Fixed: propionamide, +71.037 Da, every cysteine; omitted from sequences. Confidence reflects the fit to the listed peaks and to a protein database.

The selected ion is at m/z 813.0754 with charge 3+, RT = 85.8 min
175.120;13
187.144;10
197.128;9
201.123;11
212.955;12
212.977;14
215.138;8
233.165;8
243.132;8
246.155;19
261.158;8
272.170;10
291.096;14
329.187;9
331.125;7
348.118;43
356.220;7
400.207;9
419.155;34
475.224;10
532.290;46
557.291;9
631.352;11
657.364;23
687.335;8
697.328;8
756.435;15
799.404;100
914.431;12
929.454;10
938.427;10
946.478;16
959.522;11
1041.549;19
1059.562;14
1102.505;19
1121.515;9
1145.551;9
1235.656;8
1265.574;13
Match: LTDNIFLEILYSTDPNLNDAR, good
Molecular formula: C108H169N27O37 | Theoretical neutral mass: 2436.2173 Da | Matched intensity: 53% | Cleavages seen: 11 of 20 | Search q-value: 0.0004 | Protein match: Deoxynucleoside triphosphate triphosphohydrolase SAMHD1 (SAMHD1, Q0VCA5) | Taxon: Bos taurus | Order not shown by the fragments: L1-T2, D3-I5, F6-E8, S12-T13, P15-L17, N18-D19
What each peak is:
y7	799.404
y2	246.155
y10	1102.505
b9-H2O	1041.549
b8	946.478
b9	1059.562
y1	175.120
y11	1265.574
y8	914.431
a2	187.144
y4	475.224
b8-NH3	929.454
b5	557.291
b2-H2O	197.128
y7(2+)	400.207
b2	215.138
int. LE	243.132
b6-NH3	687.335
int. IF-CO	233.165
int. IF	261.158
int. TDN	331.125
int. LEI	356.220

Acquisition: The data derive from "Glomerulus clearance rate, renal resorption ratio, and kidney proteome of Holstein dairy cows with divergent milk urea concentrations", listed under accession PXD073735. Sample organism: Bos taurus. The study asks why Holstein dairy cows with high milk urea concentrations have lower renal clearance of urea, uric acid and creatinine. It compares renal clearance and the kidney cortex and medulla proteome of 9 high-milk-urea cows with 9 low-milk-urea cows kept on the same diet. Sample details: strain: German Holstein; material: kidney cortex and medulla; medium: total mixed ration, 15% crude protein. The digestion used trypsin. Which instrument? Q Exactive HF.